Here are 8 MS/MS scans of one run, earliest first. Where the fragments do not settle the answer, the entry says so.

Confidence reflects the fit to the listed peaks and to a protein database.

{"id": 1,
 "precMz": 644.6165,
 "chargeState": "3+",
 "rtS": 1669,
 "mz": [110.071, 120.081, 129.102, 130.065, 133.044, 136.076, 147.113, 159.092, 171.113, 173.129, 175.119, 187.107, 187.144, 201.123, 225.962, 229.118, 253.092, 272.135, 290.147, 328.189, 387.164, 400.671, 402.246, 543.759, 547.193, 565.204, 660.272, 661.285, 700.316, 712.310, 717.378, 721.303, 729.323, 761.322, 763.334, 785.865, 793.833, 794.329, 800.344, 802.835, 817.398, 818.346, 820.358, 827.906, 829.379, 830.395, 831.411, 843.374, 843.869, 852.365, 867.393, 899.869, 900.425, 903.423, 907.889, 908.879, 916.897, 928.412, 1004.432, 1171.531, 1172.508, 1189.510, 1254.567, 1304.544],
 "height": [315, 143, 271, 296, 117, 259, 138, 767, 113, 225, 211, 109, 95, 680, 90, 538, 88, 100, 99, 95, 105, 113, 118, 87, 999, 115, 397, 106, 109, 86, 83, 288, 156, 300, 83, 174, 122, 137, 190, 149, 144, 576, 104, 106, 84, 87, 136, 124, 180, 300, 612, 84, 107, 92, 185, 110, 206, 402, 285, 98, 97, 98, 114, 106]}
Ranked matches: no reliable match
Neutral mass: 1930.828 Da

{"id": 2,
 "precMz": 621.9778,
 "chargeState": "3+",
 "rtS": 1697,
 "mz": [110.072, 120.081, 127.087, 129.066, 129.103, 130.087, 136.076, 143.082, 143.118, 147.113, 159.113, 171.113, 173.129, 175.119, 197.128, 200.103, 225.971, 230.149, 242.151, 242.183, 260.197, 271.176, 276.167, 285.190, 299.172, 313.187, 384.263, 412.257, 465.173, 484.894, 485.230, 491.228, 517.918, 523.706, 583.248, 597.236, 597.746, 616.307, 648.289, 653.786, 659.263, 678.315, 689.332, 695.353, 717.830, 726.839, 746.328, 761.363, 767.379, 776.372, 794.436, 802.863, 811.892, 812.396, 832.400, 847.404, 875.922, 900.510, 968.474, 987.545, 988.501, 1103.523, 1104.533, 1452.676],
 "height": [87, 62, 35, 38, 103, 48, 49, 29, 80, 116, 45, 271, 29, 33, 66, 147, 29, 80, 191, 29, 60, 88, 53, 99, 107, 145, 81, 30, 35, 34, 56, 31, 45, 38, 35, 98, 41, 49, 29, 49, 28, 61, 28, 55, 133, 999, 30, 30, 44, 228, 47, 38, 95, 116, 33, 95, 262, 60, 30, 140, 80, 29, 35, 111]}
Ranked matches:
- LGAAVPDHDH[+57.0215]VC[+57.0215]QFLK	90%
Mods: carbamidomethylation on H10 and carbamidomethylation on C12; Precursor mass error: +1.0 ppm; Neutral mass: 1862.912 Da
Peak identities: immonium H (110.07), immonium F (120.08), internal GA (129.07), y1-H2O (129.10), y1-NH3 (130.09), internal AA (143.08), a2 (143.12), y1 (147.11), b2 (171.11), internal VP (197.13), internal GAA (200.10), b3 (242.15), y2 (260.20), a4 (285.19), internal GAAV (299.17), b4 (313.19), a5 (384.26), b5 (412.26), internal PDHD (465.17), precursor-NH3+++ (616.31), y10++ (678.32), y5 (695.35), y11-H2O++ (717.83), y11++ (726.84), y12-H2O++ (767.38), y12++ (776.37), y6 (794.44), b14++ (802.86), y13++ (811.89), y13++ isotope (812.40), y14++ (847.40), y15++ (875.92), y7 (988.50), y8 (1103.52), y8 isotope (1104.53), y11 (1452.68)

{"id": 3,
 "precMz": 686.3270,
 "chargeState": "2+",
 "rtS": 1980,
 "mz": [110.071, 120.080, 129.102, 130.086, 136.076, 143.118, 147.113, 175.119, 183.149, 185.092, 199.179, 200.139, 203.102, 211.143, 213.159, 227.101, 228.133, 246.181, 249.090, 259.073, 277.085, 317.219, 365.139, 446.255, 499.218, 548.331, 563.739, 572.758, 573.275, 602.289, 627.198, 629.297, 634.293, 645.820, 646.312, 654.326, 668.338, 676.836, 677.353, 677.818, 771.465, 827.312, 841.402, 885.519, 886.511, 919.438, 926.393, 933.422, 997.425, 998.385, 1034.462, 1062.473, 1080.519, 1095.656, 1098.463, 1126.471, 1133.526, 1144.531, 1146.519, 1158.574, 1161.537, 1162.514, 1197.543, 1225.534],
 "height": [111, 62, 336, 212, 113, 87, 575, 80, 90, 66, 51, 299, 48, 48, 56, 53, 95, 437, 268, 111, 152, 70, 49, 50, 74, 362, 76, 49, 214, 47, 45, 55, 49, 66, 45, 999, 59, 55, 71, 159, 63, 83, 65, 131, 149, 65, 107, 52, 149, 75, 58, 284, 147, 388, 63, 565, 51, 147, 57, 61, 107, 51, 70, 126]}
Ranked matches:
- NLDM[+15.9949]DSIVAEVK and a sodium ion in place of a proton (+21.982 Da), position not fixed by the fragments	90%
Neutral mass: 1370.639 Da
Peak identities: y1-H2O (129.10), y1-NH3 (130.09), y1 (147.11), a2 (200.14), b2 (228.13), y2 (246.18), y4 (446.26), y10++ (572.76), b5 (627.20), y11++ (629.30), precursor-CH4SO++ (654.33), precursor-NH3++ (677.82), b7 (827.31), b8 (926.39), b9-CH4SO (933.42), b9 (997.43), b10-CH4SO (1062.47), y10-CH4SO (1080.52), b10 (1126.47), y10 (1144.53), b11-CH4SO (1161.54), a11 (1197.54), b11 (1225.53)

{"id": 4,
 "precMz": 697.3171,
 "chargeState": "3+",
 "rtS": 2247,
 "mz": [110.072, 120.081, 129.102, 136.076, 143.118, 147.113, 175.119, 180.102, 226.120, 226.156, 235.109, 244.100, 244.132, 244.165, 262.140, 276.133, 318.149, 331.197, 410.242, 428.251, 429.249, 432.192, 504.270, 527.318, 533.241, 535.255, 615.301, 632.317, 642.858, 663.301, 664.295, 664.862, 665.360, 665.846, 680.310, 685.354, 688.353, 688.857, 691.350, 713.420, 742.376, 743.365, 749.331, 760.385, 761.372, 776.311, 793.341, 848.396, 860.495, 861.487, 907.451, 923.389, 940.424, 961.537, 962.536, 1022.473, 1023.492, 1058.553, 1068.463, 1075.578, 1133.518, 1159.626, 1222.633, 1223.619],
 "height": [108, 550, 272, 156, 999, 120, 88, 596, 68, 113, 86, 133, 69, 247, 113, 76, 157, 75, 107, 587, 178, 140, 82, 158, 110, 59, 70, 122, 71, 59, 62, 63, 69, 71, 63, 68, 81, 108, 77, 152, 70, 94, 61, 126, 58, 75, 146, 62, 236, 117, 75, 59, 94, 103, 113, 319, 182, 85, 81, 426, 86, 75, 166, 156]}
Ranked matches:
- DKYQEEFQN[+0.9840]FQQELDK	99%
Mods: deamidation on N9; Precursor mass error: +0.9 ppm; Neutral mass: 2088.929 Da
Peak identities: immonium F (120.08), y1-H2O (129.10), immonium Y (136.08), y1 (147.11), b2-H2O (226.12), b2 (244.13), y2 (262.14), y4 (504.27), b4 (535.26), y5-NH3 (615.30), y5 (632.32), b5 (664.30), y6-H2O (742.38), y6-NH3 (743.37), y6 (760.39), b6-NH3 (776.31), b6 (793.34), y7 (907.45), b7-NH3 (923.39), y8 (1022.47), b8 (1068.46), y9-NH3 (1133.52)

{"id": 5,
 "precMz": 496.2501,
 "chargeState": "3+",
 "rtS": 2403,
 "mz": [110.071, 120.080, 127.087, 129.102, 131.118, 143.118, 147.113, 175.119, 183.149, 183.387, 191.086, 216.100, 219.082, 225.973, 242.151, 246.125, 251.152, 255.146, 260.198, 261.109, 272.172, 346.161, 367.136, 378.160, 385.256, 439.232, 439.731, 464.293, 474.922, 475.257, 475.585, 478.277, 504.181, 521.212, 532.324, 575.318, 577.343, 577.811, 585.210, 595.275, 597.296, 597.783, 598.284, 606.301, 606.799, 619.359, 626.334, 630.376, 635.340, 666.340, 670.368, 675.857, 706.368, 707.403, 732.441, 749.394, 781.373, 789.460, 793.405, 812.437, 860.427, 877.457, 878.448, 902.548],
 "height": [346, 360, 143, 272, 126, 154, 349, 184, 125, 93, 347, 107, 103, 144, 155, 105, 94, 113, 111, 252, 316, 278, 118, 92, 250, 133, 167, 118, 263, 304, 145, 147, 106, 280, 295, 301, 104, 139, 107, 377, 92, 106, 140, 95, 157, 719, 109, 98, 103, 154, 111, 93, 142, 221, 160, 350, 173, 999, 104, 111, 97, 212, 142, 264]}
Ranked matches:
- M[+15.9949]ANN[+0.9840]HIGISFIPR	50%
- M[+15.9949]AN[+0.9840]NHIGISFIPR	35%
Neutral mass: 1485.728 Da
Peak identities, assuming the first: immonium H (110.07), immonium F (120.08), y1 (175.12), a2 (191.09), b2 (219.08), y2-NH3 (255.15), y2 (272.17), internal NN[+0.9840]H (367.14), b7++ (378.16), y3 (385.26), precursor-CH4SO+++ (474.92), precursor-CH4SO+++ isotope (475.26), b5-CH4SO (521.21), y4 (532.32), b5 (585.21), y5 (619.36), y11-NH3++ (626.33), y12++ (670.37), y6 (732.44), y7 (789.46), y8 (902.55)

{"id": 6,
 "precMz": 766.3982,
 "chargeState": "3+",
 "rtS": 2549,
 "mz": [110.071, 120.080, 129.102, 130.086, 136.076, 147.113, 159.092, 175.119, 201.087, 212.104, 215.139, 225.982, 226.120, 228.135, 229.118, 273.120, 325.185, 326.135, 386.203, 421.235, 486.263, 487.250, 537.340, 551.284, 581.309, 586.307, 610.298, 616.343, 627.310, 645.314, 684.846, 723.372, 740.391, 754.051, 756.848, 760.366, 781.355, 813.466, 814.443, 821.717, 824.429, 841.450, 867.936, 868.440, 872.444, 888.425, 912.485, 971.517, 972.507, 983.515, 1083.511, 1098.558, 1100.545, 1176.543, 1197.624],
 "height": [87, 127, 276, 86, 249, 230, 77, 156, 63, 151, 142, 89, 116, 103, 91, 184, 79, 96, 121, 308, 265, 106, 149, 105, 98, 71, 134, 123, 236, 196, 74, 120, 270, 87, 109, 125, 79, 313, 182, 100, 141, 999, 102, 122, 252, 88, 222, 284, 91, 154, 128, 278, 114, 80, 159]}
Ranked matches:
- [+57.0215]-SQLTGTINVEVDAAPQQNLNK	65%
Neutral mass: 2296.173 Da
Peak identities: y1-H2O (129.10), y1-NH3 (130.09), y1 (147.11), internal LT (215.14), internal PQ (226.12), internal IN (228.14), internal VE (229.12), b2 (273.12), b3 (386.20), y7++ (421.24), b4 (487.25), y5 (616.34), b6-H2O (627.31), b6 (645.31), b7-H2O (740.39), y7-NH3 (824.43), y7 (841.45), y16-H2O++ (868.44), b8 (872.44), y8 (912.49), b9 (971.52), y9 (983.52), b10-NH3 (1083.51), y10 (1098.56), b10 (1100.55), y11 (1197.62)

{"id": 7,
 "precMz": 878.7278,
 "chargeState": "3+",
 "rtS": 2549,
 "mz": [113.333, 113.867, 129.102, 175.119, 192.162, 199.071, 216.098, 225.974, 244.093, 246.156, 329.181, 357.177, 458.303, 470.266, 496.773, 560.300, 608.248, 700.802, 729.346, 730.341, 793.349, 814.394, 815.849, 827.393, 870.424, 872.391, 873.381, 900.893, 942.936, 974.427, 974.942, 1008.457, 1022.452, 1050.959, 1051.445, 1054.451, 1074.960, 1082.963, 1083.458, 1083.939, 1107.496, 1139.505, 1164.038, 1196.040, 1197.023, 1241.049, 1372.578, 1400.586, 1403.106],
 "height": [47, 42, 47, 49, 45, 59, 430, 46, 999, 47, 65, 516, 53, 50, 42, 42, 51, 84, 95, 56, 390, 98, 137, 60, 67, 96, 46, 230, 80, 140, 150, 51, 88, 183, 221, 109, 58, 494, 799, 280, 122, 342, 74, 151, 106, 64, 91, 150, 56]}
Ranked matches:
- [+57.0215]-GEILGC[+57.0215]FGLTEPNHGSDPSGM[+15.9949]ETR	35%
Neutral mass: 2633.162 Da
Peak identities: y1 (175.12), a2 (216.10), b2 (244.09), a3 (329.18), b3 (357.18), b4 (470.27), y13++ (700.80), y7 (793.35), y15++ (815.85), y16++ (872.39), b8-H2O (873.38), y17++ (900.89), y18++ (974.43), y19-CH4SO++ (1022.45), y20-CH4SO++ (1050.96), y19++ (1054.45), y20++ (1082.96), y20++ isotope (1083.46), y21-CH4SO++ (1107.50), y21++ (1139.51), y22-CH4SO++ (1164.04), y22++ (1196.04), y13 (1400.59)

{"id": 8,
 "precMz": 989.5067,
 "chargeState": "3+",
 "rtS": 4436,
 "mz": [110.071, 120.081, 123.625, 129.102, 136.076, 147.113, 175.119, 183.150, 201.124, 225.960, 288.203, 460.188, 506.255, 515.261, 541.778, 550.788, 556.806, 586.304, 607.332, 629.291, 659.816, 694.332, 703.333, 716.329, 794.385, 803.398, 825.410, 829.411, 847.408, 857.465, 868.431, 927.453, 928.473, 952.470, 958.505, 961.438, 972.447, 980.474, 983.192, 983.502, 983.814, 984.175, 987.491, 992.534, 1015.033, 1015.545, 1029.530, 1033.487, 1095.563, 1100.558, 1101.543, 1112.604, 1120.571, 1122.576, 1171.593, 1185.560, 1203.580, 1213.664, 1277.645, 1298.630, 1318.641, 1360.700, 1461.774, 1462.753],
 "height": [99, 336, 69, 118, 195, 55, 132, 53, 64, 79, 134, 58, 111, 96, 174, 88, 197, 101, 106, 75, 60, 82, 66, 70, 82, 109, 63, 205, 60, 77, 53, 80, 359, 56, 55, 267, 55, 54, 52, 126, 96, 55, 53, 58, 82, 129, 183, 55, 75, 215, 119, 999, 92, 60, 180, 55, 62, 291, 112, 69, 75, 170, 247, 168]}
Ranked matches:
- REDDISIVTAAM[+15.9949]SVTFTPGTNVIQDLR isolated at M+1	99%
Mods: oxidation on M12; Neutral mass: 2965.498 Da (M+1 peak)
Peak identities: immonium F (120.08), y1 (175.12), internal IS (201.12), y2 (288.20), b9-H2O++ (506.26), b9++ (515.26), b10-H2O++ (541.78), b10++ (550.79), y10++ (556.81), b11++ (586.30), y11++ (607.33), b5 (629.29), b12++ (659.82), b13-H2O++ (694.33), b13++ (703.33), b6 (716.33), b15-H2O++ (794.39), b15++ (803.40), b7 (829.41), b16-NH3++ (868.43), b17++ (927.45), b8 (928.47), precursor-NH3+++ (983.50), y9 (1015.55), b9 (1029.53), y10-NH3 (1095.56), b10 (1100.56), y10 (1112.60), b11 (1171.59), y11 (1213.66), b12 (1318.64), y12 (1360.70), y13 (1461.77)

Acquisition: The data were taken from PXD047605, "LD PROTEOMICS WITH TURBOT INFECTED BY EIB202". The biological material was derived from Scophthalmus maximus. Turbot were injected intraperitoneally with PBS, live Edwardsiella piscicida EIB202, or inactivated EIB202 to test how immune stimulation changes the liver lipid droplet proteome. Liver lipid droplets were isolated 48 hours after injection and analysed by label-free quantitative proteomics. Sample details: material: liver lipid droplets; time: 48 hours post-injection; treatment: PBS injection (control). The protein sample was treated with trypsin for digestion. Instrument = Q Exactive HF; fragmentation = HCD.